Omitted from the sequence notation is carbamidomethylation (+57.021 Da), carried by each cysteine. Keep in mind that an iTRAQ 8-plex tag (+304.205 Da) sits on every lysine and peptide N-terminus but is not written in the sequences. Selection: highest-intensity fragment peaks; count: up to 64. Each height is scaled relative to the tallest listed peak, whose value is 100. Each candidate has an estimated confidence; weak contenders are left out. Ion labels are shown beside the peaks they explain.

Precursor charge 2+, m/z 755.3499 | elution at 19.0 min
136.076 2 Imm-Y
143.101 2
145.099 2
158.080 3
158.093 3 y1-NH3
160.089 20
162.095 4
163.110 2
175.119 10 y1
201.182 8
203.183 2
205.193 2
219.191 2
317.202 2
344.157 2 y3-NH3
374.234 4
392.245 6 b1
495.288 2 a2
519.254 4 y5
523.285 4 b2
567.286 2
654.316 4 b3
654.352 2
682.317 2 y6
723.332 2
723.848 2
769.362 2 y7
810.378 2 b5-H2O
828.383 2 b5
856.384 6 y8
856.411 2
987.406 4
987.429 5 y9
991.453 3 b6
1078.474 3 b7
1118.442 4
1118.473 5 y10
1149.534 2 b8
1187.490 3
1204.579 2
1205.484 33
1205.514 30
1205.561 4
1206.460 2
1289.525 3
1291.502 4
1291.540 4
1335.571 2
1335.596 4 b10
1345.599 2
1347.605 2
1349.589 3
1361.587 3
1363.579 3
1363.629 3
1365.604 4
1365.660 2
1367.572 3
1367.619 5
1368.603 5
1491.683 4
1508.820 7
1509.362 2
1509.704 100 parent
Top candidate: SMMSSYSAADR, very strong, 99%
Modifications: only the fixed ones; Chemical formula: C54[13C]7H100N17[15N]O22S2; Explained intensity: 46%; Residues the ladder does not order: A9-D10

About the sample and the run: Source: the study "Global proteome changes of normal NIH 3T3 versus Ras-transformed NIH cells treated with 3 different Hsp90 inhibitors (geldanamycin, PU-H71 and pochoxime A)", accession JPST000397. The sample derives from Mus musculus. Recorded for this sample: material: cultured fibroblast cells; time: 24 h treatment; medium: DMEM with 10% fetal bovine serum; mixed in run: normal NIH-3T3 and Ras-transformed NIH-3T3 cells treated with vehicle (DMSO), geldanamycin, PU-H71 or pochoxime A. Proteolysis was carried out with trypsin. Mass spectrometer: TripleTOF 5600.